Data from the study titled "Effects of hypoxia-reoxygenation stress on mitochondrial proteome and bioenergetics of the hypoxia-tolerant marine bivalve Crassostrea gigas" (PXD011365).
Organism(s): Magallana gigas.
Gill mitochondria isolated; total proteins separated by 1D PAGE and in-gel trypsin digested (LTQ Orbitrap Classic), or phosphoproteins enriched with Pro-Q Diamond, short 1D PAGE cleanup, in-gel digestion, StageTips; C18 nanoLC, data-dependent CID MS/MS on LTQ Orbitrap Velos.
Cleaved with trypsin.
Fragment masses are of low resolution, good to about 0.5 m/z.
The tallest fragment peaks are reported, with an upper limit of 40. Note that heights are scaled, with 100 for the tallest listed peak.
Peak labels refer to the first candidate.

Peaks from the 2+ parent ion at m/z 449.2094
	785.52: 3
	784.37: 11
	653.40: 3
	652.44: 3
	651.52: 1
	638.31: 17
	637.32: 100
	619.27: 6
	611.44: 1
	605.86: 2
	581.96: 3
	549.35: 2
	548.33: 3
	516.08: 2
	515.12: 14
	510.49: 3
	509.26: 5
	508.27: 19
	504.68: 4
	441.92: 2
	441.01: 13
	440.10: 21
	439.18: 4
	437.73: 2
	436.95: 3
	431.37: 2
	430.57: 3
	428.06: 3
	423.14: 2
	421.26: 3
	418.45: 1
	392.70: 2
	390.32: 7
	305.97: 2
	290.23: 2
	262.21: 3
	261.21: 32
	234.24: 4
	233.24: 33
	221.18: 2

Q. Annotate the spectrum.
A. 290.23 is y2 +DR | 421.26 is y3 +M | 508.27 is y4 +S | 637.32 is y5 +E | 784.37 is y6 +F | 392.70 is y6 2+ | 261.21 is b2 +IF | 390.32 is b3 +E | 619.27 is y5-H2O | 233.24 is a2 | 440.10 is prec-H2O 2+ | 509.26 is y4 iso1 | 638.31 is y5 iso1 | 785.52 is y6 iso1

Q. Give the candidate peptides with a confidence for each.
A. IFESMDR
ID confidence: 98%

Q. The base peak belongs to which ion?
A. The m/z 637.32 peak is y5, meaning the last 5 residues (ESMDR), charge 1+.

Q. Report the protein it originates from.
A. Isocitrate dehydrogenase [NAD] subunit, mitochondrial (CGI_10019894, K1Q9G3), residues 80 to 86.

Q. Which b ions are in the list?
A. b2 and b3.